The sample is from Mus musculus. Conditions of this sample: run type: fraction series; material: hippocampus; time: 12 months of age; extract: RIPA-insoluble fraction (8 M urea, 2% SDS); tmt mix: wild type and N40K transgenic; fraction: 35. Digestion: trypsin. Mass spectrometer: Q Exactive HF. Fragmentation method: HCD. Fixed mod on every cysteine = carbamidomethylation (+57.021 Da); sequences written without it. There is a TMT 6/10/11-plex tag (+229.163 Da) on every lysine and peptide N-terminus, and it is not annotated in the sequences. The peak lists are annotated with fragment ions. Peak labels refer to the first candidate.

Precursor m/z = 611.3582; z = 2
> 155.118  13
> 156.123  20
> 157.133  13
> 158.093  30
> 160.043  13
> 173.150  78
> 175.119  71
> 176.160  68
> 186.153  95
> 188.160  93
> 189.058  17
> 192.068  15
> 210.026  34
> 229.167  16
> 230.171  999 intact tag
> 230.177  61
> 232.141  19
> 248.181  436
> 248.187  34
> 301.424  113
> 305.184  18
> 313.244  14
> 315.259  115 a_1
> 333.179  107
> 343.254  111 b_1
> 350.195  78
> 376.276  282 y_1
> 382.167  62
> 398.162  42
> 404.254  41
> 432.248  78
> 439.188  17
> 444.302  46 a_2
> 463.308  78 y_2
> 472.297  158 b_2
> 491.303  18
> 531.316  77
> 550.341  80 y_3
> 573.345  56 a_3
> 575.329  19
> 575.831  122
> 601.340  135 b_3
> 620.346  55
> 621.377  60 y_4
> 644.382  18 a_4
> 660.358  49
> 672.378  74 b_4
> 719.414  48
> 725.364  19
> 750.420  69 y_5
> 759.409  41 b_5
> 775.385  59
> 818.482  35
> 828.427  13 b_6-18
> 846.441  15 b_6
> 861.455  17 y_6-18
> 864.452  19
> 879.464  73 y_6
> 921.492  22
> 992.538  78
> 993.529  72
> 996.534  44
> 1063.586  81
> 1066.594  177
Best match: LEEASSK
Match confidence: almost certain, 99%
Monoisotopic mass: 1220.7018 Da; Precursor mass error: +0.0 ppm; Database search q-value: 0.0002; From protein: Ankyrin repeat domain-containing protein 26 (Ankrd26, Q811D2); Protein's organism: Mus musculus; Neutral mass: 1220.702 Da; Residues whose order the peaks leave open: none